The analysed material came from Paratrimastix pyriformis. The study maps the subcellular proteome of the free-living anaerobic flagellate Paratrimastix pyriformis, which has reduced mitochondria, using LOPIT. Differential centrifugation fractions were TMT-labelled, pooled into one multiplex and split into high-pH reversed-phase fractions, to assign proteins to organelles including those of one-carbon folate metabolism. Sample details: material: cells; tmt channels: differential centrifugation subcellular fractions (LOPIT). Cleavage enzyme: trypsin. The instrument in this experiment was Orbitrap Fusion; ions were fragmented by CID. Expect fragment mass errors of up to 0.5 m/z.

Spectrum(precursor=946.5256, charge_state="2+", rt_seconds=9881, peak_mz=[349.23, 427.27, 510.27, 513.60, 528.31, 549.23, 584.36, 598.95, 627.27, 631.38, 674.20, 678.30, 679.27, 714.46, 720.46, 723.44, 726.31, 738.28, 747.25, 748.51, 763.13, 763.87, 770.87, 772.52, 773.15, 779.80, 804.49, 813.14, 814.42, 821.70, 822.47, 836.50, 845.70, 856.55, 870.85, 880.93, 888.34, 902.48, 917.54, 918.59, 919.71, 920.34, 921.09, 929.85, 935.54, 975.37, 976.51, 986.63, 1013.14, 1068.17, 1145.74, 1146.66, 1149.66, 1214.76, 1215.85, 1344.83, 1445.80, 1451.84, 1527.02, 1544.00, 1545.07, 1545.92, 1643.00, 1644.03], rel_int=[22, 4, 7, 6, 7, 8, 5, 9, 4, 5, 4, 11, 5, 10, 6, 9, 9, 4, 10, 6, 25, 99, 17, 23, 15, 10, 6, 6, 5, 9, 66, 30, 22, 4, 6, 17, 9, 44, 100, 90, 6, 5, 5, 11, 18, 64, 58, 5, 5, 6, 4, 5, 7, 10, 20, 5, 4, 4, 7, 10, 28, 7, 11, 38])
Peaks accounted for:
y3+	349.23
y5+	549.23
y6+	678.30
y9+	975.37
y11+	1145.74
b3+	513.60
b4+	584.36
b5+	747.25
b6+	804.49
b7+	917.54
b10+	1214.76
b13+	1544.00
b14+	1643.00
a8+	986.63
y6+ iso1	679.27
Likeliest peptide: [TMT6plex]-VLAAYGIPTVETVVC[Carbamidomethyl]A
Certainty: 99%
Runners-up: none close
Mods: a TMT 6/10/11-plex tag on the N-terminus and carbamidomethylation on C15
Chemical formula: C83[13C]4H143N18[15N]O25S
Calculated mass: 1891.0328 Da
Precursor error: +2.0 ppm
Share of listed intensity explained: 25%
Bonds covered: 9 of 15
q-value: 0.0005
From protein: Acetyl-CoA synthetase (PAPYR_6378, A0ABQ8UIG0)
Position in protein: 502-517
Organism: Paratrimastix pyriformis
Neutral mass: 1891.037 Da
Termini: one end was not made by the enzyme